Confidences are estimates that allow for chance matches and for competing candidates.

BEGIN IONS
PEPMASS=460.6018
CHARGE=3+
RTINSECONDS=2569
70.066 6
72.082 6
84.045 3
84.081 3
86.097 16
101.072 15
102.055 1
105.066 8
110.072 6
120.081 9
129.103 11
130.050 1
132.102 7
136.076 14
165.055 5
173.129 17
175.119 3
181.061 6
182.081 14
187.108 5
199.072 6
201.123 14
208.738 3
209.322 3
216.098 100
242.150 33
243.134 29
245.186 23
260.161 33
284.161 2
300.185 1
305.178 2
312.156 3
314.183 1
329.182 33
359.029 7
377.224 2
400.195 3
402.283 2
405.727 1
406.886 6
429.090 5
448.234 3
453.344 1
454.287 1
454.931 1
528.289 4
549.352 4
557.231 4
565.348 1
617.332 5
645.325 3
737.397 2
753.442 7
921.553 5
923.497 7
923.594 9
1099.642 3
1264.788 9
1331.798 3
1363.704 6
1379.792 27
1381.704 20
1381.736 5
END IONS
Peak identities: 175.119 = y1+; 402.283 = y3+; 549.352 = y4+; 753.442 = y6+; 377.224 = y6++; 400.195 = b4+; 528.289 = b5+; 314.183 = b6++; 305.178 = b6-H2O++; 454.931 = prec-NH3+++; 1379.792 = prec+; 72.082 = immonium V; 84.081 = immonium K-NH3; 120.081 = immonium F
Sequence: GRADKVGFFVKR
Estimated probability: 0.90
PTMs: none
Chemical formula: C63H102N20O15
Calculated monoisotopic mass: 1378.7834 Da
Precursor mass error: +0.2 ppm
Intensity explained: 13%
Bonds covered: 6 of 11
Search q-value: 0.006
Protein: Structural maintenance of chromosomes protein 5 (SMC5, Q8IY18)
Taxon: Homo sapiens
Precursor neutral mass: 1378.784 Da
Residues whose order the peaks leave open: G1-D4, G7-F8, V10-K11

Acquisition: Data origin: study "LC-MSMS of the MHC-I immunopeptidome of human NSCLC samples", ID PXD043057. Organism of origin: Homo sapiens. The sample: material: lung tumor tissue; clinical group: non-small cell lung carcinoma; extract: MHC class I immunoprecipitation (W6/32), eluted peptides. Sample preparation did not include digestion with a protease. Acquired on orbitrap.